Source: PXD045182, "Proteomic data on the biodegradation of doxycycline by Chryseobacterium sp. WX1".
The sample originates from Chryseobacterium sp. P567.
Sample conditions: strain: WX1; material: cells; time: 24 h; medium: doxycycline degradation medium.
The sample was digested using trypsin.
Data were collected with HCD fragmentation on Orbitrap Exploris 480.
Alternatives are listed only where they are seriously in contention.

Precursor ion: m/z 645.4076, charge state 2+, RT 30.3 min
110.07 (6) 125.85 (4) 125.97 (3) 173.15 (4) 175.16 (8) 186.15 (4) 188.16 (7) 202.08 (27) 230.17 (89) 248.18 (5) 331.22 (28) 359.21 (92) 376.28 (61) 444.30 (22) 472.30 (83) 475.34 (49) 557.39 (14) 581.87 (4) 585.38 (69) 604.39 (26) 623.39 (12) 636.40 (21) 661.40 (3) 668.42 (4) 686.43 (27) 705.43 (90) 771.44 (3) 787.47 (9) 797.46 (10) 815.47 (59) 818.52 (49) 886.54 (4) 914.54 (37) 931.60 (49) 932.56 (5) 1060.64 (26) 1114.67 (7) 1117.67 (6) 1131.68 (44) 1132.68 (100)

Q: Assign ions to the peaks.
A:
* 376.28 = y1 +K[TMT6plex]
* 475.34 = y2 +V
* 604.39 = y3 +E
* 705.43 = y4 +T
* 818.52 = y5 +I
* 931.60 = y6 +L
* 359.21 = b1 +[TMT6plex]-E
* 472.30 = b2 +L
* 585.38 = b3 +I
* 686.43 = b4 +T
* 815.47 = b5 +E
* 914.54 = b6 +V
* 668.42 = b4-H2O
* 797.46 = b5-H2O
* 331.22 = a1
* 444.30 = a2
* 557.39 = a3
* 787.47 = a5
* 886.54 = a6
* 636.40 = parent-H2O²⁺
* 230.17 = cleaved tag

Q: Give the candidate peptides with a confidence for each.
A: [TMT6plex]-ELITEVK[TMT6plex]
Reliability: 99%

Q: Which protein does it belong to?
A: Dihydroorotate dehydrogenase (quinone) (pyrD, A0A411DRF6, Chryseobacterium indologenes), residues 193 to 199 (not unique: other genes encoding it, 1).